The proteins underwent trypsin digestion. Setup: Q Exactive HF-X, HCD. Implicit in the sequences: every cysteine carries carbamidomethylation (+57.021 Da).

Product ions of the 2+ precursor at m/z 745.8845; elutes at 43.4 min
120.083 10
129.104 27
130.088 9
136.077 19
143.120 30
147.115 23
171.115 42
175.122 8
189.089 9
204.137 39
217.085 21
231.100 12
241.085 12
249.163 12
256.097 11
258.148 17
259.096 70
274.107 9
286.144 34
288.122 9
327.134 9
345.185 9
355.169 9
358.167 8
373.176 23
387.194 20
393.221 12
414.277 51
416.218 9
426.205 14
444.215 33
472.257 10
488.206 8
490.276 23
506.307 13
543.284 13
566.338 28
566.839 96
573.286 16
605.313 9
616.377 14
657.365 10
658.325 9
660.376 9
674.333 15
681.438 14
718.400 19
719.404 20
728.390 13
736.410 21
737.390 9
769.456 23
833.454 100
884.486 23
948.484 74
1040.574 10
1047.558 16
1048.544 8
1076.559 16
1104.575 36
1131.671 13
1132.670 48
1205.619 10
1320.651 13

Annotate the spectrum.
147.115 → y1 +K
393.221 → y3 +M(+15.99)V
506.307 → y4 +L
833.454 → y7 +PTE
948.484 → y8 +D
1047.558 → y9 +V
1104.575 → y10 +G
1205.619 → y11 +T
1320.651 → y12 +D
171.115 → b2 +VA
286.144 → b3 +D
387.194 → b4 +T
444.215 → b5 +G
543.284 → b6 +V
129.104 → y1-H2O
130.088 → y1-NH3
769.456 → y7-CH4SO
884.486 → y8-CH4SO
1040.574 → y10-CH4SO
426.205 → b5-H2O
143.120 → a2
258.148 → a3
416.218 → a5
256.097 → internal DTG-H2O
274.107 → internal DTG
288.122 → internal ADT
373.176 → internal DTGV

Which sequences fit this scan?
VADTGVDPTELM(+15.99)VK (99%)